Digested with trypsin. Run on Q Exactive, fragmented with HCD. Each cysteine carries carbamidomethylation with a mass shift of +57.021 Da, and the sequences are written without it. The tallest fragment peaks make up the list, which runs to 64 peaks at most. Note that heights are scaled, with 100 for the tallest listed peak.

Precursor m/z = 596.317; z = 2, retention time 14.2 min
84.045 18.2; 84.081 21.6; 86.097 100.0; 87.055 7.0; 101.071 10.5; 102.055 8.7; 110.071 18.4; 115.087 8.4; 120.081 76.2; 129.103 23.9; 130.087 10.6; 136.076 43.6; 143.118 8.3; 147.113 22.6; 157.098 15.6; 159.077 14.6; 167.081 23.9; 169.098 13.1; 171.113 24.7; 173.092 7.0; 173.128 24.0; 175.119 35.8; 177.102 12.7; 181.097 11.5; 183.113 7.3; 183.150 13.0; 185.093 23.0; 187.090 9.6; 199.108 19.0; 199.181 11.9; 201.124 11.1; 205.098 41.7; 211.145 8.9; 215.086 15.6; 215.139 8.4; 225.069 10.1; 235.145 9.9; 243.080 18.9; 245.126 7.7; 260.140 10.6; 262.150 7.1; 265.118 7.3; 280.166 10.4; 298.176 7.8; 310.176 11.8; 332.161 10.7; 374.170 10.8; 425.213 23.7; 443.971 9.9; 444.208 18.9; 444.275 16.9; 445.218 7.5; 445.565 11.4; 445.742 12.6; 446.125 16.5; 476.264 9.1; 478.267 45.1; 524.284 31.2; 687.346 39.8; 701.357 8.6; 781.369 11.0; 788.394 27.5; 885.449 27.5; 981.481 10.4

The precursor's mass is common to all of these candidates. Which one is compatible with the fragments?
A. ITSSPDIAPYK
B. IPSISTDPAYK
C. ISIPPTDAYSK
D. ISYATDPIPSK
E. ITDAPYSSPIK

The answer is B.

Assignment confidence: high, 99%
Assignments:
mz,ion
84.08,K-NH3 immonium
86.10,L/I immonium
129.10,y1-H2O
130.09,y1-NH3
136.08,Y immonium
147.11,y1
183.15,a2
211.15,b2
280.17,b3-H2O
298.18,b3
310.18,y2
332.16,internal PAY
478.27,y4
781.37,y7
981.48,y9